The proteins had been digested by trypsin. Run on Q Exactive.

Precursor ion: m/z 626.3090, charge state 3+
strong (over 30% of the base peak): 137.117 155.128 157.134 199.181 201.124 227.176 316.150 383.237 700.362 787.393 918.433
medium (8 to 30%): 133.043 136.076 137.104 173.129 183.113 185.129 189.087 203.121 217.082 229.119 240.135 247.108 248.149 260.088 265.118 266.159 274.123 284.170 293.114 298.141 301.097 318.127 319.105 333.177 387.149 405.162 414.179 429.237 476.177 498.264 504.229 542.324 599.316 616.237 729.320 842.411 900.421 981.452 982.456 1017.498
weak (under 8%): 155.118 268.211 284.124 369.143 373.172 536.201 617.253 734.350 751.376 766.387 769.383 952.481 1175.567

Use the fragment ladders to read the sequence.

Given a precursor m/z of 626.3090 and a charge of 3+, the neutral mass equals 1875.905 Da.

The y series goes from the C-terminus, and its starting value is water plus a proton (19.018):
y1 155.128: +136.110 = K(+8.01)
y2 284.170: +129.042 = E
y3 383.237: +99.067 = V
y4 498.264: +115.027 = D
y5 599.316: +101.052 = T
y6 700.362: +101.046 = T
y7 787.393: +87.031 = S
y8 918.433: +131.040 = M
y9 1017.498: +99.065 = V
y11 1175.567: +158.069 = a gap consistent with A + S, or G + T
Step from the final y ion to the whole peptide (MH+): 701.35 = an open gap

The b-ion series, read from the N-terminus, with a start of 1.007 (one proton):
b2 227.176: +226.169 = a mass that would fit L/I + L/I
b4 429.237: +202.061 = a gap consistent with A + M, or D + S
b5 542.324: +113.087 = L/I

Across the two ladders, b 542.324 to the complement of y 1175.567: 160.03 = C(+57.02)

Together the steps give <gap 226.169><gap 202.061>LC[Carbamidomethyl]<gap 158.069>VMSTTDVEK[Label:13C(6)15N(2)], with each open stretch written as its mass. Each L may be isoleucine.

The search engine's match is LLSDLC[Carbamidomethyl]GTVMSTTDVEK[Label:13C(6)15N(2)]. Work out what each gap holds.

The gap of 226.169 is LL, calculated 226.168.
The gap of 202.061 is SD, calculated 202.059.
The gap of 158.069 is GT, calculated 158.069.
Peptide mass: 1875.905 Da (calculated).

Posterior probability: 0.99
Peak identities: 133.043 -> imm C(cam) | 137.117 -> y1-H2O | 155.128 -> y1 | 173.129 -> LS-CO internal | 183.113 -> LS-H2O internal | 189.087 -> ST internal | 199.181 -> a2 | 201.124 -> LS internal | 217.082 -> TD internal | 227.176 -> b2 | 229.119 -> DL internal | 266.159 -> y2-H2O | 274.123 -> LC[Carbamidomethyl] internal | 284.170 -> y2 | 298.141 -> LSD-H2O internal | 301.097 -> C[Carbamidomethyl]GT-H2O internal | 316.150 -> LSD internal | 318.127 -> TTD internal | 319.105 -> C[Carbamidomethyl]GT internal | 383.237 -> y3 | 405.162 -> STTD internal | 429.237 -> b4 | 498.264 -> y4 | 542.324 -> b5 | 599.316 -> y5 | 700.362 -> y6 | 769.383 -> y7-H2O | 787.393 -> y7 | 842.411 -> b8-H2O | 900.421 -> y8-H2O | 918.433 -> y8 | 1017.498 -> y9 | 1175.567 -> y11